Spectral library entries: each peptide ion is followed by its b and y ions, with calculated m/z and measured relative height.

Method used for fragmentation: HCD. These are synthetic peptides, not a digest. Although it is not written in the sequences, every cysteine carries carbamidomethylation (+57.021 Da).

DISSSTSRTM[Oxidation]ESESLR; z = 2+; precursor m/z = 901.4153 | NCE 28
175.119:21 y1
229.118:8 b2
288.203:3 y2
316.150:3 b3
375.235:22 y3
504.278:2 y4
591.310:20 y5
700.328:2 y12 2+
720.352:3 y6
743.844:2 y13 2+
757.817:2 b14 2+
787.360:4 y14 2+
834.395:7 b8
843.902:100 y15 2+
867.388:2 y7
968.435:5 y8
1211.521:9 b11
1627.712:3 b15

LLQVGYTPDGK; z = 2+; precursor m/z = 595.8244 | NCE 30
147.113:8 y1
204.134:23 y2
227.175:35 b2
319.161:6 y3
355.234:48 b3
416.214:85 y4
454.302:5 b4
482.740:7 y9 2+
517.262:36 y5
680.325:13 y6
737.346:100 y7
775.435:2 b7
836.415:74 y8
964.473:29 y9
1077.557:5 y10

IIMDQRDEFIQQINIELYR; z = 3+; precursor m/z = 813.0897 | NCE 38
175.119:76 y1
227.175:40 b2
338.182:16 y2
451.266:37 y3
501.240:5 b8 2+
580.309:46 y4
693.393:26 y5
757.403:3 b6
807.436:100 y6
872.429:4 b7
920.520:65 y7
983.013:34 y15 2+
1001.472:51 b8
1040.526:4 y16 2+
1048.579:51 y8
1106.047:27 y17 2+
1148.541:52 b9
1162.589:4 y18 2+
1176.637:35 y9
1261.625:23 b10
1289.721:4 y10
1389.683:13 b11

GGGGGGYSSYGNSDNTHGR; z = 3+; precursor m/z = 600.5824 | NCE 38
115.050:44 b2
172.072:44 b3
175.119:26 y1
229.093:27 b4
232.140:64 y2
286.115:14 b5
369.199:39 y3
470.247:20 y4
479.210:28 y9 2+
560.742:21 y10 2+
584.290:50 y5
647.774:32 y12 2+
699.317:40 y6
786.349:47 y7
900.392:37 y8
957.413:100 y9
1120.477:25 y10
1207.509:14 y11
1294.541:11 y12

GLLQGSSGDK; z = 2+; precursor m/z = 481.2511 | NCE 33
147.113:34 y1
171.113:26 b2
262.140:10 y2
284.197:9 b3
319.161:14 y3
339.656:3 y7 2+
396.198:6 y8 2+
406.193:17 y4
493.225:14 y5
550.247:100 y6
678.305:41 y7
791.389:38 y8

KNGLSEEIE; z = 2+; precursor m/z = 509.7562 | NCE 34
148.060:100 y1
261.145:32 y2
300.167:3 b3
413.251:9 b4
629.325:19 b6
758.368:84 b7

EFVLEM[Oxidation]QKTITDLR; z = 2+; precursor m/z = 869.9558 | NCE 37
175.119:14 y1
277.118:50 b2
288.203:100 y2
376.187:21 b3
403.230:5 y3
423.756:1 y7 2+
489.271:4 b4
504.278:7 y4
561.303:3 y9 2+
617.362:9 y5
618.313:1 b5
618.321:1 b10 2+
625.824:1 y10 2+
682.366:3 y11 2+
718.409:27 y6
731.900:1 y12 2+
805.435:1 y13 2+
846.504:19 y7
974.563:17 y8
1121.598:4 y9
1250.641:5 y10
1363.725:3 y11

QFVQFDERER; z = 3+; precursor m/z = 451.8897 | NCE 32
175.119:21 y1
230.635:9 y3 2+
276.134:3 b2
295.156:100 y4 2+
304.162:5 y2
352.670:8 y5 2+
375.203:3 b3
426.204:34 y6 2+
490.233:52 y7 2+
539.767:59 y8 2+
589.305:3 y4
590.275:1 b9 2+
613.302:11 y9 2+
704.332:1 y5
851.401:1 y6

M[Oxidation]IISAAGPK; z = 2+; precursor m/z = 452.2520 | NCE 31
147.113:3 y1
244.166:12 y2
261.127:19 b2
301.187:12 y3
322.192:2 y7 2+
372.224:11 y4
374.211:10 b3
443.261:10 y5
530.293:58 y6
532.280:1 b5
643.377:100 y7
756.461:11 y8

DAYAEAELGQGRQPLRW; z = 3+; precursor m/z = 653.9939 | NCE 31
187.071:11 b2
205.097:2 y1
350.135:19 b3
361.198:1 y2
421.172:5 b4
428.251:1 y6 2+
456.762:3 y7 2+
520.791:2 y8 2+
549.302:14 y9 2+
550.214:2 b5
571.335:3 y4
605.844:19 y10 2+
621.251:1 b6
670.365:22 y11 2+
699.394:2 y5
705.884:56 y12 2+
750.294:1 b7
770.405:78 y13 2+
805.924:100 y14 2+
878.442:2 b16 2+
887.455:32 y15 2+
922.974:1 y16 2+

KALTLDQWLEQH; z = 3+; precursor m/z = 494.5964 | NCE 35
156.077:100 y1
200.139:5 b2
263.635:8 y4 2+
284.135:20 y2
313.223:15 b3
321.695:2 b6 2+
356.674:2 y5 2+
413.178:40 y3
414.271:24 b4
478.764:1 b8 2+
526.262:56 y4
527.355:21 b5
642.382:24 b6
712.341:17 y5
770.441:20 b7
840.400:1 y6
955.427:1 y7
956.520:4 b8